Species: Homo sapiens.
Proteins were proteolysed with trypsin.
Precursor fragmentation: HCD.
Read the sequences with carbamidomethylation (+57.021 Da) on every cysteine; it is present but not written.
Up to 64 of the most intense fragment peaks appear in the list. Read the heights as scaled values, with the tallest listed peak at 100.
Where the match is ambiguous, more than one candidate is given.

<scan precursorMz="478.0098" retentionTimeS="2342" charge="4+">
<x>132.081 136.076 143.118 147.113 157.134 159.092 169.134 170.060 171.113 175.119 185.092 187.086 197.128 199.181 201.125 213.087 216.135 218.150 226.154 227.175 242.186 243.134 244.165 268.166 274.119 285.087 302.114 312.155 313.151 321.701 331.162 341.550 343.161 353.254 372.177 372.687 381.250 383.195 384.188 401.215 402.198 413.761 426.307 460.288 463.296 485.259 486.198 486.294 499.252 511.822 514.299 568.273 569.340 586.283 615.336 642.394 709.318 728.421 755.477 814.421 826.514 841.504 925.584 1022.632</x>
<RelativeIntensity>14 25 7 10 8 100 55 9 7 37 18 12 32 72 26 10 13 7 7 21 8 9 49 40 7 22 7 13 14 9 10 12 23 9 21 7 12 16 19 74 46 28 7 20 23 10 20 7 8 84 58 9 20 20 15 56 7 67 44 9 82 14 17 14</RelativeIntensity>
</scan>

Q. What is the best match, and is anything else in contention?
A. SKDAPSWDPVALKLPER (99%)

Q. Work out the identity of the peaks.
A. [(143.118, "int. VA-CO"), (159.092, "W immonium"), (169.134, "int. PV-CO"), (171.113, "int. VA"), (175.119, "y1"), (185.092, "int. PS"), (197.128, "int. PV"), (213.087, "int. DP"), (216.135, "b2"), (242.186, "int. LK"), (268.166, "int. PVA"), (274.119, "int. SW"), (302.114, "int. WD"), (312.155, "int. DPV"), (313.151, "b3-H2O"), (321.701, "y5++"), (331.162, "b3"), (341.550, "y9+++"), (381.250, "int. PVAL"), (383.195, "int. DPVA"), (384.188, "b4-H2O"), (401.215, "y3"), (402.198, "b4"), (413.761, "y7++"), (426.307, "int. ALKL"), (463.296, "y8++"), (486.198, "int. PSWD"), (499.252, "b5"), (511.822, "y9++"), (514.299, "y4"), (568.273, "b6-H2O"), (569.340, "y10++"), (586.283, "b6"), (642.394, "y5"), (755.477, "y6"), (826.514, "y7"), (925.584, "y8"), (1022.632, "y9")]

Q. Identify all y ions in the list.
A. y1, y3, y4, y5, y6, y7, y8, y9 and y10.

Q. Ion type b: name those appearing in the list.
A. b2, b3, b4, b5 and b6.

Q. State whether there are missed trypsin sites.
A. 2, C-terminal to K2 and K13.